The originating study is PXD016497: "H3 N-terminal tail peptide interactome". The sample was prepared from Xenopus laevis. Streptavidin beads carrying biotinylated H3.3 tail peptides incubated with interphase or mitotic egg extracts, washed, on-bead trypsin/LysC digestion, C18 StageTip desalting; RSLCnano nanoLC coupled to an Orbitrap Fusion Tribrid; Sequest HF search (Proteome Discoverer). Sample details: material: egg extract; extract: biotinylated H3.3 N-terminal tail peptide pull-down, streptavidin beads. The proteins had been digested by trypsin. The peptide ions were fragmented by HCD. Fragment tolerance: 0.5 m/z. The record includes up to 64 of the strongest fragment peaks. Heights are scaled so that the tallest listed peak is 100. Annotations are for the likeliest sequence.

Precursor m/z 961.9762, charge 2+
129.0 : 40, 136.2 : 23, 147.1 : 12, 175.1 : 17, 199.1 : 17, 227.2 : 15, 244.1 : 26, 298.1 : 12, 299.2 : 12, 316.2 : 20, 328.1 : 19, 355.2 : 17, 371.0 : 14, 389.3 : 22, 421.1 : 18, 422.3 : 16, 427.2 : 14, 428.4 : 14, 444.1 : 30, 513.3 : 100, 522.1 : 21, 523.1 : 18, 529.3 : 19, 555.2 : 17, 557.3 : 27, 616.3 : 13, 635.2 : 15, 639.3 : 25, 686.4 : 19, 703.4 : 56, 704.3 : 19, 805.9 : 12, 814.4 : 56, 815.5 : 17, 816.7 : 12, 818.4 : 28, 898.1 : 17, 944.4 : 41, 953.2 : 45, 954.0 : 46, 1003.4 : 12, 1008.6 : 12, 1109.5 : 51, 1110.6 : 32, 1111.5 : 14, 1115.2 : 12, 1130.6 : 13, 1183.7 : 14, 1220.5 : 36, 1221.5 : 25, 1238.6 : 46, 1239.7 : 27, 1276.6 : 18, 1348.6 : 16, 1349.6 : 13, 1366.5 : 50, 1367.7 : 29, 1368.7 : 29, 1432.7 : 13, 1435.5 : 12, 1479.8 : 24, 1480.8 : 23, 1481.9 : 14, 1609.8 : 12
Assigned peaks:
y1 +R: 175.1
y3 +LT: 389.3
y6 +GAV: 616.3
y7 +S: 703.4
y8 +D: 818.4
y10 +YQ: 1109.5
y10^2: 555.2
y11 +E: 1238.6
y12 +Q: 1366.5
y13 +I: 1479.8
y16^2 +DAE: 898.1
b2 +KD: 244.1
b4 +AE: 444.1
b5 +I: 557.3
b7 +QE: 814.4
b10 +YQD: 1220.5
b13 +SGA: 1435.5
y7-NH3: 686.4
y12-H2O: 1348.6
b2-NH3: 227.2
b3-NH3: 298.1
b4-NH3: 427.2
a5: 529.3
prec-H2O^2: 953.2
immonium Y: 136.2
y7 13C: 704.3
b7 13C: 815.5
y10 13C: 1110.6
y11 13C: 1239.7
y12 13C: 1367.7
y13 13C: 1480.8
Best candidate: KDAEIQEYQDSGAVLTR - confident, 99%
Modifications: none
Molecular formula: C81H131N23O31
Calculated mass: 1921.9381 Da
Precursor mass error: -0.1 ppm
Backbone bonds with an ion: 12 of 16
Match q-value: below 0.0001
Stretches of unproven order: A3-E4, Y8-Q9, G12-A13, L15-T16